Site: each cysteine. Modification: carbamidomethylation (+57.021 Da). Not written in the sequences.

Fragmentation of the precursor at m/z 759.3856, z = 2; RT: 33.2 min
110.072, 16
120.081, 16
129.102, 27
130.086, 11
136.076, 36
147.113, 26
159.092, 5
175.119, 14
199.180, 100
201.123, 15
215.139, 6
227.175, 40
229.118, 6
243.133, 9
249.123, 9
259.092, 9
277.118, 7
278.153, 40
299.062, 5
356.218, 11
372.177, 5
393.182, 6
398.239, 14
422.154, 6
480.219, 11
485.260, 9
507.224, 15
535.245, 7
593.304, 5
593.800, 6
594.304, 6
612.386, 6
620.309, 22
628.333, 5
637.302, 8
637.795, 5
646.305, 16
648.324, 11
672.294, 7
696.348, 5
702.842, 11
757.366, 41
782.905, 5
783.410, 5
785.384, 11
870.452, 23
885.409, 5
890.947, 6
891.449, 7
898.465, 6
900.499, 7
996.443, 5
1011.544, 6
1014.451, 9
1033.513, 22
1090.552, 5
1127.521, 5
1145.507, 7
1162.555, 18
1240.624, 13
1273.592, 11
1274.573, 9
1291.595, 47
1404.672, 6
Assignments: Imm-H 110.072, y(1)-H2O 129.102, y(1)-NH3 130.086, Imm-Y 136.076, y(1) 147.113, a(2) 199.180, internal IE-CO 215.139, b(2) 227.175, internal IE 243.133, internal EE 259.092, y(2) 278.153, b(3) 356.218, internal IEE 372.177, y(3) 393.182, internal EEY 422.154, internal HLND 480.219, b(4) 485.260, y(4) 507.224, y(5) 620.309, y(10)-H2O 2+ 637.302, y(10)-NH3 2+ 637.795, y(10) 2+ 646.305, b(5) 648.324, y(11) 2+ 702.842, y(6) 757.366, y(7) 870.452, b(7) 898.465, b(8) 1011.544, y(8) 1033.513, y(9) 1162.555, b(10) 1240.624, y(10)-H2O 1273.592, y(10)-NH3 1274.573, y(10) 1291.595, y(11) 1404.672
Likeliest peptide: IIEEYLHLNDMK (confidence 0.99)
Modifications: none
Theoretical neutral mass: 1516.7596 Da
Precursor mass error: -1.9 ppm
Taxon: Homo sapiens
Neutral mass: 1516.757 Da
Order not shown by the fragments: none

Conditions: The sample was prepared from Homo sapiens. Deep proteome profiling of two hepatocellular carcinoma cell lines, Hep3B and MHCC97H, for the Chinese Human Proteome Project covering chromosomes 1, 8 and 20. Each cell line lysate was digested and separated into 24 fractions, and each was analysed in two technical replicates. Conditions of this sample: run type: fraction series; strain: Hep3B; material: cells; health: hepatocellular carcinoma; method: Q Exactive, data-dependent LC-MS/MS; fraction: fraction 9. The technique used to fragment the peptides was HCD.